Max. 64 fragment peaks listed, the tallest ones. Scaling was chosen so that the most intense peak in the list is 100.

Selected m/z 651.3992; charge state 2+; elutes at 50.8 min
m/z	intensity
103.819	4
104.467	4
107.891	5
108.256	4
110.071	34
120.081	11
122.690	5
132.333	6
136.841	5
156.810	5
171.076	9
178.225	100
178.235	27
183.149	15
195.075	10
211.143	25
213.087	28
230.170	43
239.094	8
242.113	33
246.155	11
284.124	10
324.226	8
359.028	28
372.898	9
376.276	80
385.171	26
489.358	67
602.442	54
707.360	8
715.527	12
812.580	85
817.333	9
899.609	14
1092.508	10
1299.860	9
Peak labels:
  376.276 y1
  489.358 y2
  602.442 y3
  715.527 y4
  812.580 y5
  899.609 y6
  213.087 b2-18
  284.124 b3-18
  385.171 b4-18
  183.149 internal-PI-28
  211.143 internal-PI
  324.226 internal-PII
  230.170 cleaved tag
First choice: [Acetyl]-TSATSPIILK[TMT6plex]
Certainty: 0.99
Modified residues: acetylation on the N-terminus and a TMT 6/10/11-plex tag on K10; Formula: C56[13C]4H105N12[15N]O18; Calculated monoisotopic mass: 1300.7805 Da; Backbone bonds with an ion: 6 of 9; Order not shown by the fragments: T1-T4

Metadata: Organism: Rattus norvegicus. Protease used: trypsin. Spectra from Q Exactive, fragmentation method HCD.